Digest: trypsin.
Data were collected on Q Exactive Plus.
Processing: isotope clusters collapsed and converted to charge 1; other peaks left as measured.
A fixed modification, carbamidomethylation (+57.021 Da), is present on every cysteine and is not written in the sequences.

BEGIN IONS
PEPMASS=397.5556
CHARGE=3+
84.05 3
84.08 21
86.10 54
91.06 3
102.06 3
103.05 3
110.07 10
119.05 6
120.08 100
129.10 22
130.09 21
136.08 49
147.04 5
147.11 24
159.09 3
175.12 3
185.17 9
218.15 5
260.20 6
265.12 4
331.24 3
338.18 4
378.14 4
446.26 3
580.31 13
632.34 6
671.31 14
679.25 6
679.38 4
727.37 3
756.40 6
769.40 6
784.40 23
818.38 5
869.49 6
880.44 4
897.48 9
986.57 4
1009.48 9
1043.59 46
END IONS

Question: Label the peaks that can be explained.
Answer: Imm-E-H2O (84.05), Imm-K-NH3 (84.08), Imm-L/I (86.10), Imm-E (102.06), Imm-F (120.08), y(1)-H2O+ (129.10), y(1)-NH3+ (130.09), y(1)+ (147.11), y(2)+ (260.20), b(7)+ (818.38), y(8)+ (986.57), y(9)+ (1043.59)

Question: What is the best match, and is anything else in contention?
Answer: FGNVRDEIIK (0.99)

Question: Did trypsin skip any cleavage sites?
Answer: The chain stayed uncut after R5, which makes 1.

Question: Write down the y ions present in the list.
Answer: y1, y2, y8 and y9.

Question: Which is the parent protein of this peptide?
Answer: Universal stress protein (HWQ14_17265, A0A7H8UH86), residues 91 to 100 (shared; other genes: 5).

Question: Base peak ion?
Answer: m/z 120.08 = Imm-F; the immonium ion of phenylalanine.